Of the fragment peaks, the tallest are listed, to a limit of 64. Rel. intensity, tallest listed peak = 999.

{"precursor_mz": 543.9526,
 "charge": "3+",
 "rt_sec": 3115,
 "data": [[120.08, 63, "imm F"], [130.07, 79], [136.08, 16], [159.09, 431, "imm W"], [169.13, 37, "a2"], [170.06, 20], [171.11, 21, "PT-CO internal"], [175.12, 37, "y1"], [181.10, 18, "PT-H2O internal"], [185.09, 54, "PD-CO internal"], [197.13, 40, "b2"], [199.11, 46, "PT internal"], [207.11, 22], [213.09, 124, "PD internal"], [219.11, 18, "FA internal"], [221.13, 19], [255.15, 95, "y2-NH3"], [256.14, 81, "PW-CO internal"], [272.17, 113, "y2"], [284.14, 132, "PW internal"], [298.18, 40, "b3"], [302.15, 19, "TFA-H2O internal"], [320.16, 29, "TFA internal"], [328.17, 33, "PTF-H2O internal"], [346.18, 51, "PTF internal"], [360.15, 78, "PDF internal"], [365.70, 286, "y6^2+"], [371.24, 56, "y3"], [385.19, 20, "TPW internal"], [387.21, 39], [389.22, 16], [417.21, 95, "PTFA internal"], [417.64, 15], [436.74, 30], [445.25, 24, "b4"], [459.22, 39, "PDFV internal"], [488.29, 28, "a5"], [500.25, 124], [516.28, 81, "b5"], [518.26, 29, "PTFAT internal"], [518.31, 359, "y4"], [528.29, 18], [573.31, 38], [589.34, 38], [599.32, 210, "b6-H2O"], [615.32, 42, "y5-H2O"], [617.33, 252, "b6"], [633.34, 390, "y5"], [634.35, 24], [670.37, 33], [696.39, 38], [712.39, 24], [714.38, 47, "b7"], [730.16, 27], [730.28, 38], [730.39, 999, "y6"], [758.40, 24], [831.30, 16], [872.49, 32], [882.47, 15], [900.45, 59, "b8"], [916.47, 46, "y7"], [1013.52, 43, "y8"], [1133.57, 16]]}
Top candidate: VPTFATPWPDFVPR [secure]
Modified residues: none; Theoretical neutral mass: 1628.8351 Da; Mass error: +0.5 ppm; Explained intensity: 86%; Bond coverage: 12 of 13; From protein: Thyroglobulin (TG, P01266); Residues: 2678-2691; Species: Homo sapiens; Observed mass: 1628.836 Da; Order not shown by the fragments: V1-P2

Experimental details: This one is from Homo sapiens. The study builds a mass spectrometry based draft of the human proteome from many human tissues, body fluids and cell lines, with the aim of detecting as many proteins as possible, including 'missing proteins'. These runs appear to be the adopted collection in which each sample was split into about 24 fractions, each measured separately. The enzyme used for digestion was trypsin. The data were collected using HCD fragmentation.